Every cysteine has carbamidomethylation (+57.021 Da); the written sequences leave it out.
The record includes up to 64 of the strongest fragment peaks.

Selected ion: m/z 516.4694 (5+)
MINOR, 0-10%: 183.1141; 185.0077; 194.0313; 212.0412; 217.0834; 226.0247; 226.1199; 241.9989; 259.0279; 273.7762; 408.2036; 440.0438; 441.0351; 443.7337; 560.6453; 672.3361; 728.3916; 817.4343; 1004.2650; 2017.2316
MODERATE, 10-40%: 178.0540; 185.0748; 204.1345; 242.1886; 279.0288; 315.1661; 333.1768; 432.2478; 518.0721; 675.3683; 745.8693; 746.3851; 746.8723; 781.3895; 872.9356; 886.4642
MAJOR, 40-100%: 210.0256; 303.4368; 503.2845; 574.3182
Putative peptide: LKHFEKFNDTTEALSAATAAVEGK
Probability: 90%
Could also be: none
Modifications: none | Precursor error: +1.2 ppm | Intensity explained: 47% | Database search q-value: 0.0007 | Precursor neutral mass: 2577.311 Da | Stretches of unproven order: L1-K2, H3-E12, L14-S15, G23-K24
Peaks accounted for:
574.3182	y6
503.2845	y5
204.1345	y2
781.3895	b13++
432.2478	y4
675.3683	y7
333.1768	y3
315.1661	y3-H2O
745.8693	b12++
872.9356	b15-NH3++
886.4642	y10-H2O
242.1886	b2
672.3361	b11-H2O++
443.7337	y10-H2O++
817.4343	y9
728.3916	y8-H2O
217.0834	internal DT

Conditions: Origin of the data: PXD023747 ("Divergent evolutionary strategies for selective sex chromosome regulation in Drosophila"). Source organism: Drosophila virilis. Sample conditions: treatment: FLAG pull-down of MSL2vir-FLAG; extract: anti-FLAG affinity purification, on-bead tryptic digest. The digestion used trypsin. Note that the data were acquired on Q Exactive HF with HCD fragmentation.